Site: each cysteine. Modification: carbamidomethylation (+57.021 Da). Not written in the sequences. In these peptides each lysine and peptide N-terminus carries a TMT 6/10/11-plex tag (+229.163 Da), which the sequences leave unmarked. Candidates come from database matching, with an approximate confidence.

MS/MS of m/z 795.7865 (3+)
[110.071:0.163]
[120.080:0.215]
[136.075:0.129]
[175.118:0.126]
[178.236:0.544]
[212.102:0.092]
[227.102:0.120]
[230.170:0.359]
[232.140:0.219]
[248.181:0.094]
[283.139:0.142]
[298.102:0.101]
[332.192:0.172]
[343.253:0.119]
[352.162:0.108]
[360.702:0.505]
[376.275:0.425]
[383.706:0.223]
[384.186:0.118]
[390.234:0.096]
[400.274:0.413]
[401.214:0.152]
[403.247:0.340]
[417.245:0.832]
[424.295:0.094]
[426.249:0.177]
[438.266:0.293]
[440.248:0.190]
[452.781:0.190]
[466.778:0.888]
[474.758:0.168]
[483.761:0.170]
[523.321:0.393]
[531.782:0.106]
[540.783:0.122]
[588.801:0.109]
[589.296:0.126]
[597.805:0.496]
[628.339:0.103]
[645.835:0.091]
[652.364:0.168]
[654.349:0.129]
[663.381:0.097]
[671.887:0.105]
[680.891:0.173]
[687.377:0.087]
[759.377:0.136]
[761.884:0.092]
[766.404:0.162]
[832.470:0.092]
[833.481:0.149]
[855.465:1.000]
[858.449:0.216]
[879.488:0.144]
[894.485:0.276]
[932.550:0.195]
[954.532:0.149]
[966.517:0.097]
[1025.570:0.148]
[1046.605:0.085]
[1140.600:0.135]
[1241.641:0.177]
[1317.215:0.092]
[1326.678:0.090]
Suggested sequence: AHPQGLVLVTDAVPALGLGN[Deamidated]GR - 90%
Calculated mass: 2384.3379 Da
Explained intensity: 47%
Bonds covered: 14 of 21
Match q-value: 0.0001
From protein: N-acetylglucosamine-6-phosphate deacetylase (GTPBP3, A0ABI7WKQ7)
Precursor neutral mass: 2384.338 Da
What each peak is: 175.118 y1, 232.140 y2, 687.377 y7, 855.465 y9, 954.532 y10, 1025.570 y11, 1140.600 y12, 1241.641 y13, 438.266 b2, 663.381 b4, 332.192 b4(2+), 360.702 b5(2+), 833.481 b6, 417.245 b6(2+), 932.550 b7, 466.778 b7(2+), 523.321 b8(2+), 680.891 b11(2+), 671.887 b11-H2O(2+), 283.139 internal PQG, 110.071 H immonium, 230.170 whole tag

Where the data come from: Taxon: Felis catus. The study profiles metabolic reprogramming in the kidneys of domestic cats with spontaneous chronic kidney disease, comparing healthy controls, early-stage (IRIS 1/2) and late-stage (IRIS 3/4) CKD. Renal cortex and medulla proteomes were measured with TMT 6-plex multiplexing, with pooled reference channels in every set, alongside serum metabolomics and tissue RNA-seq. Tissue bead-beaten in RIPA, spiked with beta-lactoglobulin, reduced, alkylated, acetone precipitated, trypsin/Lys-C digested, TMT 6-plex labelled, pooled, RP and SCX cleaned; nanoLC-MS/MS on Orbitrap Fusion Lumos, three injections per TMT set. Sample conditions: material: kidney cortex. Proteins were subjected to digestion with trypsin. The instrument was Orbitrap Fusion Lumos.